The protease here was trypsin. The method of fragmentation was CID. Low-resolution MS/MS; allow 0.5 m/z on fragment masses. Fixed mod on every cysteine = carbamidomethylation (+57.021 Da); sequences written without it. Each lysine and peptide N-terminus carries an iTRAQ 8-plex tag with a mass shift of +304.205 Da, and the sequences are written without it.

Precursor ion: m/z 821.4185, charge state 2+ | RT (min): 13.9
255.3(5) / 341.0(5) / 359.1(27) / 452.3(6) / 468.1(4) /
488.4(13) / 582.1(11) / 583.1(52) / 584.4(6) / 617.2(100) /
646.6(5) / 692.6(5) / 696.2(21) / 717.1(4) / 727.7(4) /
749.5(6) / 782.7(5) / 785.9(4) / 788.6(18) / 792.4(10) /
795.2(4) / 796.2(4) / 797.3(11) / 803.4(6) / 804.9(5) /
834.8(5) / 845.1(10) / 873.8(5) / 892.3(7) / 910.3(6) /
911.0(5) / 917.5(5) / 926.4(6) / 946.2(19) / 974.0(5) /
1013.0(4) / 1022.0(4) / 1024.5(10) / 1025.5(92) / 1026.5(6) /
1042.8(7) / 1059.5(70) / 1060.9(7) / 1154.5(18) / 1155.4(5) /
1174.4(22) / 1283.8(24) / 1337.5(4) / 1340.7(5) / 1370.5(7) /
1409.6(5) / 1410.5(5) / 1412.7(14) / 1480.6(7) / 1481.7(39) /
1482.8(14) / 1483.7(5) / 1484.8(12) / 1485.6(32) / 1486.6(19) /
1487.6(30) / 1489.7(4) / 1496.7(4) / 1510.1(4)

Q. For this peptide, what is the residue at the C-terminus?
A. R (arginine).

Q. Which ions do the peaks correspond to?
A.
ion	m/z
y3	359.1
y4	488.4
y5	617.2
y7	845.1
y8	946.2
y9	1059.5
y10	1174.4
b1	468.1
b2	583.1
b3	696.2
b4	797.3
b5	910.3
b6	1025.5
b7	1154.5
b8	1283.8
b9	1370.5
y3-H2O	341.0
b5-H2O	892.3
b6 isotope	1026.5
b7 isotope	1155.4

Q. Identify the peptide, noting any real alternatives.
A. YDITIDEESPR, probability 99%

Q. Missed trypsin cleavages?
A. None present.

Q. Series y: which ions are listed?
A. y3, y4, y5, y7, y8, y9 and y10.

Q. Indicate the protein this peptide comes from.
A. Hexokinase-2 (HXK2, P04807), residues 285 to 295.

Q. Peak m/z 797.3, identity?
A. The peak at m/z 797.3 is the ion b4, which here means the first 4 residues (YDIT), charge 1+.